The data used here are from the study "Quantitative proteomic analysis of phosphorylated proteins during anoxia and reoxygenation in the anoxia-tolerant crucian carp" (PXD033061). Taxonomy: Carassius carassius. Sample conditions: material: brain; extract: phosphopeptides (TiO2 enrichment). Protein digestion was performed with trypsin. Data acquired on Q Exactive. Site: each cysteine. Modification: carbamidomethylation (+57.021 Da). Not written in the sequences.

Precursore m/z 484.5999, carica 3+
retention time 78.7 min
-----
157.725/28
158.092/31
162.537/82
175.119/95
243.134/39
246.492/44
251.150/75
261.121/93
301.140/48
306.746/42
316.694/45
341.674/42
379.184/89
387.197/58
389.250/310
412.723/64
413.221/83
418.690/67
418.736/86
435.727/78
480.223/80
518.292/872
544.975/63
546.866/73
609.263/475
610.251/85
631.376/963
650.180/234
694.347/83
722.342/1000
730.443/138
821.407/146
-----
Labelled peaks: y1+ +R 175.119, y3+ +TL 389.250, y4+ +E 518.292, y5+ +I 631.376, y6+ +V 730.443, b5+ 480.223, b6+ +E 609.263, b7+ +I 722.342, b8+ +V 821.407, y1-NH3+ 158.092, a7+ 694.347, internal EI 243.134
Candidate sequences:
  VDHGAEIVIETLR | secure
PTMs: none
Elemental formula: C63H106N18O21
Monoisotopic mass: 1450.7780 Da
Precursor mass error: -0.1 ppm
Intensity explained: 74%
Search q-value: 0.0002
Source protein: Microtubule-associated protein (LOC113108378, A0A6P6Q501)
Measured neutral mass: 1450.778 Da